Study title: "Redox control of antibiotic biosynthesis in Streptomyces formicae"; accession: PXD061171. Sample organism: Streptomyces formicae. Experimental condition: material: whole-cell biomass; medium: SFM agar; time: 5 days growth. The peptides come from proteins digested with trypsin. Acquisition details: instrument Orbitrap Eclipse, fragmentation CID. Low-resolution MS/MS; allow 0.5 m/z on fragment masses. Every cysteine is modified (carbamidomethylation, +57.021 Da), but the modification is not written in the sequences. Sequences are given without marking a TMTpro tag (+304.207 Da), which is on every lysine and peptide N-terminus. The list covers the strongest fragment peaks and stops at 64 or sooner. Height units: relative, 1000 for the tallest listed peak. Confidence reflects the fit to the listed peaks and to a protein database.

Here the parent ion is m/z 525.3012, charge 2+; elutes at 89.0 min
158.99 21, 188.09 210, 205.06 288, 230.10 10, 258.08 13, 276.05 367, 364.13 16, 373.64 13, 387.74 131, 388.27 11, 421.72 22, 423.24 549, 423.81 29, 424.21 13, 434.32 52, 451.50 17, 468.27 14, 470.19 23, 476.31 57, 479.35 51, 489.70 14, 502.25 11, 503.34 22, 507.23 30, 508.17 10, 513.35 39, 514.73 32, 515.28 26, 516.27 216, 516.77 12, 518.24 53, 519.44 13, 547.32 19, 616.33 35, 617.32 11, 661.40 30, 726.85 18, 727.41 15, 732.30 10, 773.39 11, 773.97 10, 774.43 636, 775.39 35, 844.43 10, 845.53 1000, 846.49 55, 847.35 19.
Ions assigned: 845.53 [b6]; 774.43 [b5]; 276.05 [y2]; 205.06 [y1]; 516.27 [prec-H2O++]; 188.09 [y1-NH3]; 846.49 [b6 13C]; 434.32 [b1]; 775.39 [b5 13C]; 616.33 [y6]; 661.40 [b4]; 503.34 [y5]; 158.99 [immonium W]; 617.32 [y6 13C]
Candidates, best first:
  EIGGIAW (confident)
PTMs: only the fixed ones
Chemical formula: C43[13C]7H77N9[15N]2O13
Monoisotopic mass: 1048.5878 Da
Share of listed intensity explained: 69%
Cleavages seen: 5 of 6
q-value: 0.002
Residues whose order the peaks leave open: none